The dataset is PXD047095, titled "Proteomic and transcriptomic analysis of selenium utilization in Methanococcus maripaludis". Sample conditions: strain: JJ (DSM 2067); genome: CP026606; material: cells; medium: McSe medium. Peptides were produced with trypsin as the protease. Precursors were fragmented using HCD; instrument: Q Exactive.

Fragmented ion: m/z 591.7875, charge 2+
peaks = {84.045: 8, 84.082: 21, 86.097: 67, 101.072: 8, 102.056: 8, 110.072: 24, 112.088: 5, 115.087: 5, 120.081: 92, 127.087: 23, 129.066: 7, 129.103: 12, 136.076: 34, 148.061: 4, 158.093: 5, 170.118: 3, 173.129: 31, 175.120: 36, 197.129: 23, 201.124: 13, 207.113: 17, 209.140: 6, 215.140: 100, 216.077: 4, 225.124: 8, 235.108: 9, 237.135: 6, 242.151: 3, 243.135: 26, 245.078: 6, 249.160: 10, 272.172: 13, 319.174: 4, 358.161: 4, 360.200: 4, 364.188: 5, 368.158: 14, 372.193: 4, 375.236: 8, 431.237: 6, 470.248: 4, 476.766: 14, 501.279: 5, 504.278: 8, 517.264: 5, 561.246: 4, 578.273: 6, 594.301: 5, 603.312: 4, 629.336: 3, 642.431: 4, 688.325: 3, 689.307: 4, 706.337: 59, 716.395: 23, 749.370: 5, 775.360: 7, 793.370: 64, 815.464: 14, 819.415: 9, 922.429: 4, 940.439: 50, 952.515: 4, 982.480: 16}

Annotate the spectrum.
y1 +R at 175.120, y3 +TV at 375.236, y4 +E at 504.278, y6 +DS at 706.337, y7 +S at 793.370, y8 +F at 940.439, b2 +EI at 243.135, y1-NH3 at 158.093, y6-H2O at 688.325, y6-NH3 at 689.307, y7-H2O at 775.360, y8-H2O at 922.429, b2-H2O at 225.124, b3-H2O at 372.193, a1 at 102.056, a2 at 215.140, TV-CO internal at 173.129, TV internal at 201.124, FS-CO internal at 207.113, FS internal at 235.108, immonium E-H2O at 84.045, immonium L/I at 86.097, immonium R-NH3 at 112.088, immonium F at 120.081

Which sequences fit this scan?
EIFSDSETVR
P(correct): 0.99

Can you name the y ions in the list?
y1, y3, y4, y6, y7 and y8.